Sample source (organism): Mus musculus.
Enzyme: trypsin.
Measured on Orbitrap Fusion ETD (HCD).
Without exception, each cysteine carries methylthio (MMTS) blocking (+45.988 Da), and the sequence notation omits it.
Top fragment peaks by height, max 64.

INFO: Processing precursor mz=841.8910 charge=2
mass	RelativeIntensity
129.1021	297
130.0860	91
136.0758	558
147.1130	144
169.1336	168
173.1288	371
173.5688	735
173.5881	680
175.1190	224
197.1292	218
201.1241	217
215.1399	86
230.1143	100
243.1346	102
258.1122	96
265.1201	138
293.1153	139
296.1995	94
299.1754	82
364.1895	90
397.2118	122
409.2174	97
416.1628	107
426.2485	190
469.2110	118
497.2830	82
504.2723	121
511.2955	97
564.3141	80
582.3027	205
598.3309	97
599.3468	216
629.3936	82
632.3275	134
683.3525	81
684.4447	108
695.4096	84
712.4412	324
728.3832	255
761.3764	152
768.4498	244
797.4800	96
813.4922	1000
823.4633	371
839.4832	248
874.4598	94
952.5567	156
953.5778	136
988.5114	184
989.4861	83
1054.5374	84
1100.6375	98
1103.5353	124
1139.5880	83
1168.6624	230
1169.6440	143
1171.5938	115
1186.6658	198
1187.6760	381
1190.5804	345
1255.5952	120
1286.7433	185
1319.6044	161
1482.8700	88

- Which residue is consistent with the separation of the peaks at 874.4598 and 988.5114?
  The match is asparagine (N): gap 114.0516, residue mass 114.0429.

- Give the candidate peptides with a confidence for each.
  SLYESDNLEQDLEK [very strong]

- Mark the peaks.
  136.0758 = immonium Y, 173.1288 = a2, 1190.5804 = y10, 129.1021 = y1-H2O, 201.1241 = b2, 988.5114 = y8, 1319.6044 = y11, 761.3764 = y6, 147.1130 = y1, 632.3275 = y5, 1103.5353 = y9, 504.2723 = y4, 874.4598 = y7, 130.0860 = y1-NH3, 364.1895 = b3

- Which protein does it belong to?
  Angiotensin-converting enzyme (Ace, P09470), residues 832 to 845.